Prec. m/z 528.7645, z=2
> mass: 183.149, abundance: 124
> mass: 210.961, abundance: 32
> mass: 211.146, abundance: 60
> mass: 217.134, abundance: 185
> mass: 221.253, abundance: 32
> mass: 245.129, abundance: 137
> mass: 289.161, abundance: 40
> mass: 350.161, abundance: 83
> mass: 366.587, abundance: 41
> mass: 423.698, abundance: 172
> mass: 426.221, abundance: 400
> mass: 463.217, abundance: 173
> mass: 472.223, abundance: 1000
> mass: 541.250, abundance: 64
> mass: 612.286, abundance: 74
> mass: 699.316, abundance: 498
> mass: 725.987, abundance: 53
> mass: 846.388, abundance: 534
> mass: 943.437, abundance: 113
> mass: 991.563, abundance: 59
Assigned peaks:
183.149	a2
211.146	b2
217.134	PF-CO internal
245.129	PF internal
289.161	y3
350.161	y7++
423.698	y8++
426.221	y4
463.217	y9-H2O++
472.223	y9++
541.250	y5
612.286	y6
699.316	y7
846.388	y8
943.437	y9
Best match: LPFSADHGGR (99%)
Mods: none
Monoisotopic mass: 1055.5148 Da
Mass error: -0.4 ppm
Matched intensity: 94%
Cleavages seen: 7 of 9
Protein: Probable alpha,alpha-trehalose-phosphate synthase [UDP-forming] 7 (TPS7, Q9LMI0)
Taxon: Arabidopsis thaliana
Observed mass: 1055.514 Da
Termini: one end was not made by the enzyme

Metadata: The sample was sourced from Arabidopsis thaliana. The protease used was trypsin.